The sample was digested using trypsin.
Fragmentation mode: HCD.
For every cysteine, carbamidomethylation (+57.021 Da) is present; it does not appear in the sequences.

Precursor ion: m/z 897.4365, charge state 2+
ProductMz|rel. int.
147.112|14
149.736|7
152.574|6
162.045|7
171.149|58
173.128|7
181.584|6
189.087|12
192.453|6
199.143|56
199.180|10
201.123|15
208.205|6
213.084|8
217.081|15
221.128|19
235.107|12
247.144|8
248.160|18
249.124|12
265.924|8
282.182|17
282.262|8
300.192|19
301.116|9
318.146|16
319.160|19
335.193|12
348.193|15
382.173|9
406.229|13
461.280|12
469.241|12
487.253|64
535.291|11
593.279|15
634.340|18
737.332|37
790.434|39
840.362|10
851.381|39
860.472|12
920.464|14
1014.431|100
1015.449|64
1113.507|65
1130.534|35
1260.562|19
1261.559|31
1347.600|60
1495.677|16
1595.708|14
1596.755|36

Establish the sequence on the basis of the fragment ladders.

Charge 2+ and m/z 897.4365 put the neutral mass of the precursor at 1792.858 Da.

The y series is read from the C-terminus and starts from water plus a proton (19.018):
y1 147.112: +128.094 = K
y2 248.160: +101.048 = T
y? 593.279: +345.119 = a gap, left open
y? 737.332: +144.053 = a gap (could be G + S, in either order)
y? 851.381: +114.049 = N
y? 1014.431: +163.050 = Y
y? 1113.507: +99.076 = V
y? 1260.562: +147.055 = F
y? 1347.600: +87.038 = S
y? 1595.708: +248.108 = a gap (could be F + T, in either order)
From the final y ion to the whole peptide (MH+): 198.16 = a gap, left open

With a proton (1.007) as the starting point, the b ladder from the N-terminus reads:
b2 199.143: +198.136 = possibly V + V
b3 300.192: +101.049 = T

The complement of y 1347.600 lies 147.08 from b 300.192: F

So far the sequence reads {198.136}TFSFVYN{144.053}{345.119}TK, with masses in place of the unread parts.

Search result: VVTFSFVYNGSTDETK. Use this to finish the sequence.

198.136 = VV (calculated 198.137)
144.053 = GS (calculated 144.053)
345.119 = TDE (calculated 345.117)
The whole peptide comes to 1792.852 Da, against 1792.858 measured.

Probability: 99%
Annotation: y1 147.112 | a2 171.149 | VT-CO internal 173.128 | ST internal 189.087 | b2 199.143 | VT internal 201.123 | TD internal 217.081 | TF-CO internal 221.128 | FS internal 235.107 | FV internal 247.144 | y2 248.160 | TF internal 249.124 | b3-H2O 282.182 | b3 300.192 | VTF internal 348.193 | FSF internal 382.173 | y5 593.279 | y7 737.332 | y8 851.381 | y9 1014.431 | y10 1113.507 | y11 1260.562 | y12 1347.600 | y14 1595.708